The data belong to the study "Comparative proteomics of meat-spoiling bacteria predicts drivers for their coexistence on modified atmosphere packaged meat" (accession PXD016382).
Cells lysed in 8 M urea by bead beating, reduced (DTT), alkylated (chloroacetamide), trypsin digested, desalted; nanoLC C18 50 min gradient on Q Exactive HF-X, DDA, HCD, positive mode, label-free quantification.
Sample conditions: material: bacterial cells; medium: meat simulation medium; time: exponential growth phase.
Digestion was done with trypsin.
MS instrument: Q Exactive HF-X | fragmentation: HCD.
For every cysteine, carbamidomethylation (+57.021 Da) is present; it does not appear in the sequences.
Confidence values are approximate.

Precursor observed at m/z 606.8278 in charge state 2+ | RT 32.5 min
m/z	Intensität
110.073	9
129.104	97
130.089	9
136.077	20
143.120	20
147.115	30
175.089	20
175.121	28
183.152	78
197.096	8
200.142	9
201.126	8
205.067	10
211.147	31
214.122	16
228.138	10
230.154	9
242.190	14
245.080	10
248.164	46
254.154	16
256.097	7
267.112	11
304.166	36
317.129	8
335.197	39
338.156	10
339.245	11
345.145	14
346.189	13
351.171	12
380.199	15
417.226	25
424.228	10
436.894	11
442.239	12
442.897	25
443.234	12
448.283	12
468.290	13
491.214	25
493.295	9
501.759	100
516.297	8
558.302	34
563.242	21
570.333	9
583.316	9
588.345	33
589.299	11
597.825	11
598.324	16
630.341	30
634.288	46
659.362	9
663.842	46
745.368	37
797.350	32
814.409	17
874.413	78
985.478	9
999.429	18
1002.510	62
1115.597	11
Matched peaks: y1+ = 175.12 | y3+ = 346.19 | y4+ = 417.23 | y5+ = 516.30 | y6+ = 630.34 | y7+ = 745.37 | y8+ = 874.41 | y9+ = 1002.51 | y9++ = 501.76 | y10+ = 1115.60 | y10++ = 558.30 | b2+ = 211.15 | b3+ = 339.25 | b4+ = 468.29 | b5+ = 583.32 | y9-NH3+ = 985.48 | a2+ = 183.15 | precursor-H2O++ = 597.83 | VAG internal = 228.14 | precursor-H2O++ M+1 = 598.32
Potential peptides:
1. PLKEDNVAGNR, 99%
Formula: C50H85N17O18
Calculated monoisotopic mass: 1211.6258 Da
Precursor error: +12.5 ppm
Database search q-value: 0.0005
Measured neutral mass: 1211.641 Da
Peptide ends: one end was not made by the enzyme